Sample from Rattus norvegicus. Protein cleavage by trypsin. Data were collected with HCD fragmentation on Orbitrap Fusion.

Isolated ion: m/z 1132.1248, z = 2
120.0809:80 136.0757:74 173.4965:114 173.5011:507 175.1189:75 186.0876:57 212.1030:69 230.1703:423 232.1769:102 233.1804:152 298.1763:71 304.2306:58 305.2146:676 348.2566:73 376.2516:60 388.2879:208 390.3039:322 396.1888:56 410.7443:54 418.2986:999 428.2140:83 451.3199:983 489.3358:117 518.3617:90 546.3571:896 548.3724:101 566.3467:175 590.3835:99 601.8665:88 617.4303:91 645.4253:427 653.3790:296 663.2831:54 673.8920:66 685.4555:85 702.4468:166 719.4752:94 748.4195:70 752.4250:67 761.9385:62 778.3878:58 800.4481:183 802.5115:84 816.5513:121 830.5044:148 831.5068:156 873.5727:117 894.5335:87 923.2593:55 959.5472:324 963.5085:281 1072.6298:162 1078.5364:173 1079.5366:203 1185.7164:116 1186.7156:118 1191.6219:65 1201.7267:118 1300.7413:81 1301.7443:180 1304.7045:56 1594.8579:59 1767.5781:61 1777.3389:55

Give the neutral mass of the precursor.
Neutral mass = 2 × (m/z − 1.00728) = 2262.235 Da.

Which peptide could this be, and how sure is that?
(+304.21)-LQVGQELIDYFSDK(+304.21)
Confidence: 0.99

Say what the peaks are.
418.2986 b1; 451.3199 y1; 546.3571 b2; 305.2146 intact tag; 645.4253 b3; 959.5472 b6; 390.3039 a1; 653.3790 y3; 963.5085 y5; 1079.5366 y6 isotope; 800.4481 y4; 566.3467 y2; 1078.5364 y6; 702.4468 b4; 1072.6298 b7; 831.5068 b5 isotope; 830.5044 b5; 1186.7156 b8 isotope; 1185.7164 b8; 617.4303 a3; 518.3617 a2; 802.5115 a5; 428.2140 internal GQEL; 1300.7413 b9; 120.0809 immonium F; 136.0757 immonium Y; 1191.6219 y7; 186.0876 internal GQ; 1304.7045 y8